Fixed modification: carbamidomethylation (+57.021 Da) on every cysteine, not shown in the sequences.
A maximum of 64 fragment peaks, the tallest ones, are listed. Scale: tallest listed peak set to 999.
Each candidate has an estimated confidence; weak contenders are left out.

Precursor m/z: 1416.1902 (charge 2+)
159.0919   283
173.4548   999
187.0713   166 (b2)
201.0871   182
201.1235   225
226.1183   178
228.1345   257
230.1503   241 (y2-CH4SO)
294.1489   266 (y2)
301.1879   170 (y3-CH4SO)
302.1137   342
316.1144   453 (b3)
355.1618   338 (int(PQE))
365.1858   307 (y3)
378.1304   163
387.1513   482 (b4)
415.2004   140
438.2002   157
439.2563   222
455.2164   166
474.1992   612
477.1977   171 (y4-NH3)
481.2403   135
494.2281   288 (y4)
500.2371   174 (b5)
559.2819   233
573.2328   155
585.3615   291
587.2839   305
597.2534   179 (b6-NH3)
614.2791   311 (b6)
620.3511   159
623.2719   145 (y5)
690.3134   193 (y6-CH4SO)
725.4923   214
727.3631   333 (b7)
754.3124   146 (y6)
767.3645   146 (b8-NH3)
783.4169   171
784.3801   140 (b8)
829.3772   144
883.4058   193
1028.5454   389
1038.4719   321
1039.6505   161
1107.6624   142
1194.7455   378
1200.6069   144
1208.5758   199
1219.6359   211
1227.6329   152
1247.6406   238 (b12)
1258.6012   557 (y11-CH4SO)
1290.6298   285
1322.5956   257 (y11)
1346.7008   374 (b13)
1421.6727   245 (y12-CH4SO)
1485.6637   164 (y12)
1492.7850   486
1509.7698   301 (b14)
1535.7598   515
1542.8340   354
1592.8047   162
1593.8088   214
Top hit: ADEALNIGLVNHVYPQETLMEEAM(ox)K (secure)
Formula: C122H195N31O42S2
Precursor mass error: +5.0 ppm
Intensity explained: 40%
Protein: Enoyl-CoA hydratase/isomerase family protein (crt, D5RAC1)
Position in protein: 167-191
Organism: Fusobacterium nucleatum

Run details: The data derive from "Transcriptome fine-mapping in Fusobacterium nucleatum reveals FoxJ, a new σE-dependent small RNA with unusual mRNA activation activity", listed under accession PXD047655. Origin (species): Fusobacterium nucleatum subsp. nucleatum ATCC 23726. Sample conditions: strain: ATCC 23726; material: cells; genome: NZ_CP028109.1. For digestion, trypsin was used. Note that the data were acquired on Orbitrap Fusion with HCD fragmentation.